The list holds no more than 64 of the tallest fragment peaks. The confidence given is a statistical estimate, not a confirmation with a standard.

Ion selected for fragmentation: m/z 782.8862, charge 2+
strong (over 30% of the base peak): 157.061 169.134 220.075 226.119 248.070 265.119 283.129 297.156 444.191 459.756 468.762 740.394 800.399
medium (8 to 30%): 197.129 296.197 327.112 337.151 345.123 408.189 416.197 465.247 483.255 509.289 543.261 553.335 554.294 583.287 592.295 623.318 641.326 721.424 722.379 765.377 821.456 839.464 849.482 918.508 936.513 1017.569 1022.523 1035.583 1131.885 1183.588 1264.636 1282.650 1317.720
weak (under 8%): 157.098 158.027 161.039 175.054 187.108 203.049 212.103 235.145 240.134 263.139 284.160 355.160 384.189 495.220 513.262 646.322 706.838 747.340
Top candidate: C[Carbamidomethyl]SPVVKEPQASVYT
Certainty: 0.99
Modifications: carbamidomethylation on C1
Molecular formula: C68H109N17O23S
Precursor mass error: -1.6 ppm
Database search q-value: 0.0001
Order not fixed by the main ion series: C1-S2, K6-E7, P8-Q9, A10-S11, Y13-T14
Peak assignments: 169.134 is int(PV-CO) | 187.108 is int(SV) | 197.129 is int(PV) | 220.075 is a2+ | 226.119 is int(PQ) | 235.145 is int(VY-CO) | 248.070 is b2+ | 263.139 is int(VY) | 265.119 is y2-H2O+ | 283.129 is y2+ | 284.160 is int(SPV) | 296.197 is int(PVV) | 297.156 is int(PQA) | 327.112 is b3-H2O+ | 337.151 is int(EPQ-H2O) | 345.123 is b3+ | 355.160 is int(EPQ) | 384.189 is int(PQAS) | 416.197 is a4+ | 444.191 is b4+ | 483.255 is int(KEPQ) | 513.262 is b9++ | 543.261 is b5+ | 553.335 is int(PVVKE) | 583.287 is b11-H2O++ | 592.295 is b11++ | 646.322 is int(PQASVY) | 765.377 is y7+ | 800.399 is b7+ | 1022.523 is y9+ | 1183.588 is b11+ | 1264.636 is b12-H2O+ | 1282.650 is b12+ | 1317.720 is y12+

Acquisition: Digestion enzyme: none used. Acquired on Q Exactive.